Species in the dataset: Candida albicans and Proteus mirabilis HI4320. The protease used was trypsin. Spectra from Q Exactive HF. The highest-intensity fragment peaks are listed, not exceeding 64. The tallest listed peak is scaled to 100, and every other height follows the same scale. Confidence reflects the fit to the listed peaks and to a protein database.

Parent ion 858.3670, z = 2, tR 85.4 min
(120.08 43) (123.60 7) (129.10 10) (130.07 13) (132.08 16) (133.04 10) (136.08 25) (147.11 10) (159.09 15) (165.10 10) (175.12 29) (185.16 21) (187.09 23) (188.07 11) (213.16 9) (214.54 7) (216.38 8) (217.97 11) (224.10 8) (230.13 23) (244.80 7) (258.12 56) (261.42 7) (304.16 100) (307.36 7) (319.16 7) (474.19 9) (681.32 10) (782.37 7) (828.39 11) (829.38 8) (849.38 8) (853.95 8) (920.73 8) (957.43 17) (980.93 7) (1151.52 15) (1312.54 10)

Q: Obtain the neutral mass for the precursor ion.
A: First m/z − 1.00728, then × 2: 1714.719 Da.

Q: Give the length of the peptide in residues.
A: Residue count: 13.

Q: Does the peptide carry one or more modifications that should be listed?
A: Yes, report carbamidomethylation on C4.

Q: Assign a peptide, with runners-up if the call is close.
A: AWFC[+57.0215]GHEFYVDER
ID confidence: firm
Also possible: -

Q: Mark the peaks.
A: 304.16 (y2); 258.12 (b2); 120.08 (immonium F); 175.12 (y1); 136.08 (immonium Y); 230.13 (a2); 957.43 (y7); 159.09 (immonium W); 1151.52 (y9); 828.39 (y6); 681.32 (y5); 133.04 (immonium C(cam))